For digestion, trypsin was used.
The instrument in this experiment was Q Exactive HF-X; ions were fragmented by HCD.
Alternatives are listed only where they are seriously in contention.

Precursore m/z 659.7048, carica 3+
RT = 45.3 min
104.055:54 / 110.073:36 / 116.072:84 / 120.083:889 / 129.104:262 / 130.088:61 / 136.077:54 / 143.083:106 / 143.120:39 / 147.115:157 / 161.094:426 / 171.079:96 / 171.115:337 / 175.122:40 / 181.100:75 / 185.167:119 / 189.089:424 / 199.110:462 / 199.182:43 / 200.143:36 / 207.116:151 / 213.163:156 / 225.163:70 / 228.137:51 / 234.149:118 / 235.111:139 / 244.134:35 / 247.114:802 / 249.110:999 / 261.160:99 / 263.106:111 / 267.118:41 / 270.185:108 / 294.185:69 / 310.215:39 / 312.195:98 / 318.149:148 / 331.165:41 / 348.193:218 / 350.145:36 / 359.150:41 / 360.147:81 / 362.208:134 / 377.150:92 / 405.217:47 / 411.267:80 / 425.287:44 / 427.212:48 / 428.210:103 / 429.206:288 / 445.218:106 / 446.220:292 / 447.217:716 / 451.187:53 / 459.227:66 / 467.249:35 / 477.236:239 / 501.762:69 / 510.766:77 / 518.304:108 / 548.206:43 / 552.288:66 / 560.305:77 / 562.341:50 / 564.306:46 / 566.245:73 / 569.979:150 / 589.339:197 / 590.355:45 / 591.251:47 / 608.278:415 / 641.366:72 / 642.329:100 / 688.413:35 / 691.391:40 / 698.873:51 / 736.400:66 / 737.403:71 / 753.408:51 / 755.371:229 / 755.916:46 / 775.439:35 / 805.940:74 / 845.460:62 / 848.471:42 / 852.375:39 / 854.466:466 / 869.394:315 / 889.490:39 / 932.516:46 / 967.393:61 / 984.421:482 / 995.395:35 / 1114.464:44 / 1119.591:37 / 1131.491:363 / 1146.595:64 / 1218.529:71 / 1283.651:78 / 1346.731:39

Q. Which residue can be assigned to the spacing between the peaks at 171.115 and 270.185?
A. The separation is 99.070, consistent with valine (V) at residue mass 99.068.

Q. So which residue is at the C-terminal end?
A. That is lysine (K).

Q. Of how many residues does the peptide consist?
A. Peptide length = 19 residues.

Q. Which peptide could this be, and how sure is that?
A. {"LGVPTIIHEQNSVAGVTNK": "almost certain"}

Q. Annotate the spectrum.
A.
mz,ion
110.073,immonium H
129.104,y1-H2O
130.088,y1-NH3
143.120,a2
147.115,y1
171.115,b2
244.134,y2-NH3
261.160,y2
270.185,b3
362.208,y3
518.304,y5
569.979,y16^3+
589.339,y6
642.329,y12^2+
688.413,y7
698.873,y13^2+
775.439,y8
805.940,y15^2+
845.460,y16-H2O^2+
854.466,y16^2+
889.490,y9
932.516,y18^2+
1146.595,y11
1283.651,y12